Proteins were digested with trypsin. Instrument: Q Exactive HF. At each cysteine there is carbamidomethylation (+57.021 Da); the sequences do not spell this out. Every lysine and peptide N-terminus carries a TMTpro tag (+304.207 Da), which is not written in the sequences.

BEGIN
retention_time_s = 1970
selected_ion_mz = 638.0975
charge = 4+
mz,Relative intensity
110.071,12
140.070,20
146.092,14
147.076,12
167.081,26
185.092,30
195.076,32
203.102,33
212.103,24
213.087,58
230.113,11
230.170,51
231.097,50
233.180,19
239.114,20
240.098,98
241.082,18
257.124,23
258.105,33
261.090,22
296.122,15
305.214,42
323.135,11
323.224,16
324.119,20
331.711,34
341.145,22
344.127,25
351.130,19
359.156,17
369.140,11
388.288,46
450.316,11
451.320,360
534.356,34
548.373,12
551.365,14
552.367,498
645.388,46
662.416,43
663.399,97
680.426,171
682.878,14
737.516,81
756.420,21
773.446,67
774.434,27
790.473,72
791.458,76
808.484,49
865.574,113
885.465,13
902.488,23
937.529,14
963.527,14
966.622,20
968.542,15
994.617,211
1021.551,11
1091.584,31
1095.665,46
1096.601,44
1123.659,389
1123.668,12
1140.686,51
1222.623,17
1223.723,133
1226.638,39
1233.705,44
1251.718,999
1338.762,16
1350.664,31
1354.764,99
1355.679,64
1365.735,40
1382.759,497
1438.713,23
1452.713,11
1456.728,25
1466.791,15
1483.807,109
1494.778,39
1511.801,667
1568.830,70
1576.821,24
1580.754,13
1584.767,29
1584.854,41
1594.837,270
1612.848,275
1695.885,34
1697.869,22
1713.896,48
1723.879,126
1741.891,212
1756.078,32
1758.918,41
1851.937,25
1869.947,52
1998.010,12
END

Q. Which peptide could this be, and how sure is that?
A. KQEEQMETEQQTK
Assignment confidence: very strong

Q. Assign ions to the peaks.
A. 203.10 -> int(ET-CO), 212.10 -> int(QT-H2O), 213.09 -> int(ET-H2O), 230.11 -> int(QT), 231.10 -> int(ET), 257.12 -> int(QQ), 261.09 -> int(ME), 305.21 -> intact tag, 331.71 -> y3-H2O++, 341.15 -> int(TEQ-H2O), 359.16 -> int(TEQ), 451.32 -> y1, 534.36 -> y2-H2O, 552.37 -> y2, 662.42 -> y3-H2O, 663.40 -> y3-NH3, 680.43 -> y3, 682.88 -> b6-H2O++, 737.52 -> b1, 790.47 -> y4-H2O, 791.46 -> y4-NH3, 808.48 -> y4, 865.57 -> b2, 937.53 -> y5, 966.62 -> a3, 994.62 -> b3, 1021.55 -> y6-NH3, 1095.67 -> a4, 1123.66 -> b4, 1223.72 -> a5, 1233.71 -> b5-H2O, 1251.72 -> b5, 1354.76 -> a6, 1365.74 -> b6-NH3, 1382.76 -> b6, 1483.81 -> a7, 1494.78 -> b7-NH3, 1511.80 -> b7, 1584.85 -> a8, 1594.84 -> b8-H2O, 1612.85 -> b8, 1713.90 -> a9, 1723.88 -> b9-H2O, 1741.89 -> b9, 1851.94 -> b10-H2O, 1869.95 -> b10, 1998.01 -> b11

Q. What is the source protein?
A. PC4 and SFRS1-interacting protein (Psip1, Q812D1), residues 315 to 327.

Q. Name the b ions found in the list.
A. b1, b2, b3, b4, b5, b6, b7, b8, b9, b10 and b11.

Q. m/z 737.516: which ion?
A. The ion b1 accounts for m/z 737.516: the first residue (K), charge 1+.